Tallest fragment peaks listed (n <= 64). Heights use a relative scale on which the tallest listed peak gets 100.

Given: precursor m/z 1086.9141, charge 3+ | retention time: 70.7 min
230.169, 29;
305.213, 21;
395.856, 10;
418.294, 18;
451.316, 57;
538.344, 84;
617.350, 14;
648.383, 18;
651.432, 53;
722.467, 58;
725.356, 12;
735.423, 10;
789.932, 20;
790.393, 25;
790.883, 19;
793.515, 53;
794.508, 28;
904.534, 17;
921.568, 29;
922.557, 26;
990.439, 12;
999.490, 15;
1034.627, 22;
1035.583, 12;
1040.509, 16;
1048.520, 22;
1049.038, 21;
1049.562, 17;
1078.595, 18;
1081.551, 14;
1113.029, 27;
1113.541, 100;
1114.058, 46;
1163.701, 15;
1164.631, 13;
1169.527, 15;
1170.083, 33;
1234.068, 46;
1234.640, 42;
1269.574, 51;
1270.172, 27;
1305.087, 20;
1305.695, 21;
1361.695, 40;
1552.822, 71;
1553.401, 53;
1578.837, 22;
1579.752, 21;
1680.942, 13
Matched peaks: 451.316 y1 +K[TMTpro], 538.344 y2 +S, 651.432 y3 +L, 722.467 y4 +A, 793.515 y5 +A, 921.568 y6 +Q, 1034.627 y7 +I, 1163.701 y8 +E, 1680.942 y13, 418.294 b1 +[TMTpro]-L, 648.383 b3 +TE, 735.423 b4 +S, 617.350 b8^2, 1048.520 b16^2, 1113.029 b17^2 +E, 904.534 y6-NH3, 1361.695 y22-H2O^2, 305.213 intact tag
Top hit: [TMTpro]-LTESINRDSEEPFSSVEIQAALSK[TMTpro] 0.99
Calculated mass: 3257.7276 Da
Error: -2.2 ppm
Backbone bonds with an ion: 13 of 23
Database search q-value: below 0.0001
Protein match: DNA replication licensing factor MCM3 (MCM3, P25205)
Species: Homo sapiens
Precursor neutral mass: 3257.720 Da
Residues the ladder does not order: T2-E3, I5-D8, S9-E11, P12-V16

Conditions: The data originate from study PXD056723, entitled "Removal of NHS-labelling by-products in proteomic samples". Species listed for the study: Homo sapiens and Bos taurus. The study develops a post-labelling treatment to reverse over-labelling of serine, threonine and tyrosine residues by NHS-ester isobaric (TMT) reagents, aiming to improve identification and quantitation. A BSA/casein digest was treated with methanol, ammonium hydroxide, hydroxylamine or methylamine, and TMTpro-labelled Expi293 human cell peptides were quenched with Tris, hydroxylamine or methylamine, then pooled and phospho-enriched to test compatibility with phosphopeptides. Digestion: trypsin. Fragmentation by HCD; spectra measured on Orbitrap Ascend.